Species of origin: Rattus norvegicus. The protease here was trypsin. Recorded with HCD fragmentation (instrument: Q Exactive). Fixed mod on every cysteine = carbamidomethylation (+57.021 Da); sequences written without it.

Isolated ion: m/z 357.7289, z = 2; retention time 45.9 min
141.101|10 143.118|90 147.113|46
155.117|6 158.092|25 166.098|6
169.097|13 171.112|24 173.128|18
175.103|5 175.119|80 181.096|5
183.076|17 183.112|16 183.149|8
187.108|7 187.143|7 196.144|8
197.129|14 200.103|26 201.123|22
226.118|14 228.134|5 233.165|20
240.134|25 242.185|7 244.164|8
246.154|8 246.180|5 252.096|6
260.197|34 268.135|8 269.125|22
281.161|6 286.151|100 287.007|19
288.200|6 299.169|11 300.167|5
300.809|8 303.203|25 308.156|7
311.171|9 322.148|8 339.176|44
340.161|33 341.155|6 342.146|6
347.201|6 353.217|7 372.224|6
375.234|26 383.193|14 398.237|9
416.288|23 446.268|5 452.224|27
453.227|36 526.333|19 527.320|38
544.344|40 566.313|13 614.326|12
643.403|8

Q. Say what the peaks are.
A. y1 +K at 147.113 | y2 +V at 246.180 | y3 +G at 303.203 | y4 +I at 416.288 | y5 +Q at 544.344 | y6 +V at 643.403 | b2 +AV at 171.112 | b3 +Q at 299.169 | y5-NH3 at 527.320 | b3-H2O at 281.161 | a2 at 143.118 | int. VQIG at 398.237

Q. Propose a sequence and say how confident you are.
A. {"AVQIGVK": 0.99}

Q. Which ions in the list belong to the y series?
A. y1, y2, y3, y4, y5 and y6.